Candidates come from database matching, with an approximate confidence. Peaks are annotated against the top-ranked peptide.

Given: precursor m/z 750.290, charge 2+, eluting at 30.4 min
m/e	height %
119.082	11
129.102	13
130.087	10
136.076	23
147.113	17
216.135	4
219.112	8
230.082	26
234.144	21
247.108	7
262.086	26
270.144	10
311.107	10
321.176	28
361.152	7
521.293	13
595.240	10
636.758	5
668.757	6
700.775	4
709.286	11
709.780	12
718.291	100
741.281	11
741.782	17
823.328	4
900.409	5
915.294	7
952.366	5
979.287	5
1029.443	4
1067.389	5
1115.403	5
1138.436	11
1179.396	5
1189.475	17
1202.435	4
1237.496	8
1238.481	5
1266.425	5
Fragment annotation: 147.113 -> y1 +K, 234.144 -> y2 +S, 321.176 -> y3 +S, 521.293 -> y5 +SI, 1029.443 -> y9, 1189.475 -> y10 +C[+57.0215], 595.240 -> y10²⁺, 668.757 -> y11²⁺ +M[+15.9949], 311.107 -> b2 +YM[+15.9949], 979.287 -> b7, 1179.396 -> b9 +SI, 1266.425 -> b10 +S, 129.102 -> y1-H2O, 130.087 -> y1-NH3, 216.135 -> y2-H2O, 636.758 -> y11-CH4SO²⁺, 247.108 -> b2-CH4SO, 915.294 -> b7-CH4SO, 1115.403 -> b9-CH4SO, 1202.435 -> b10-CH4SO, 718.291 -> p-CH4SO²⁺, 741.281 -> p-H2O²⁺, 741.782 -> p-NH3²⁺, 136.076 -> imm(Y)
What it could be:
#1 YM[+15.9949]C[+57.0215]ENQDSISSK with a sodium ion in place of a proton (+21.982 Da) (unlocalised) (0.90)

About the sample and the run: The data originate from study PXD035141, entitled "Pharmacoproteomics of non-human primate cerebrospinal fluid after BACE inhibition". The biological source of the sample is Macaca mulatta. Cleavage enzyme: trypsin. The instrument in this experiment was Q Exactive; ions were fragmented by HCD.